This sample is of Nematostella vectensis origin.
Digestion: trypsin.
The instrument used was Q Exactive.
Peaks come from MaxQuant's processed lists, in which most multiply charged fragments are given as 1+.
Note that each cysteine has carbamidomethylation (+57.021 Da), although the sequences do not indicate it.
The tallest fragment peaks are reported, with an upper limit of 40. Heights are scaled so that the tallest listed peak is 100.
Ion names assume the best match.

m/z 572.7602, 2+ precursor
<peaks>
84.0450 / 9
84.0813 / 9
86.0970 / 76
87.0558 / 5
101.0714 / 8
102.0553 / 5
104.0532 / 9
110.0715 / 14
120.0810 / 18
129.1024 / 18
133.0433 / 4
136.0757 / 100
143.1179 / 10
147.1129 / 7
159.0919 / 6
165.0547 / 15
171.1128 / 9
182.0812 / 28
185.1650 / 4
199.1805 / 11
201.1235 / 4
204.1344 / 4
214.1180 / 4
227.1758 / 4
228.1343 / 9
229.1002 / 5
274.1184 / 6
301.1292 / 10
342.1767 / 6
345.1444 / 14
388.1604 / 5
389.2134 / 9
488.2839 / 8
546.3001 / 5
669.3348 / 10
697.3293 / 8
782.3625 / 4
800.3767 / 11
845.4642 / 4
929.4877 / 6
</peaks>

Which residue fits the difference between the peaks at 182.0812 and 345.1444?
The gap amounts to 163.0632; the matching residue is tyrosine (Y) at residue mass 163.0633.

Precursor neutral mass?
1143.506 Da, where the mass equals 2 times (m/z − 1.00728).

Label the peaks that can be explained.
- 136.08: Y immonium
- 86.10: L/I immonium
- 182.08: y(1)
- 345.14: y(2)
- 110.07: H immonium
- 800.38: b(7)
- 669.33: b(6)
- 301.13: b(2)
- 104.05: M immonium
- 388.16: b(3)
- 229.10: int(PM)
- 201.12: int(SL)
- 782.36: b(7)-H2O

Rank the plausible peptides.
YHSLAPMYY
P(correct): 98%
Next best: none

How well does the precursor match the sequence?
The expected m/z is 572.7602, making the error -0.1 ppm.

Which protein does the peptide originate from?
small monomeric GTPase (NEMVEDRAFT_v1g158216, A7RG79), residues 83 to 91.

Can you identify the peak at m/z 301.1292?
That peak, m/z 301.1292, is b(2): the first 2 residues (YH), charge 1+.

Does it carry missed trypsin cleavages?
Missed sites: 0.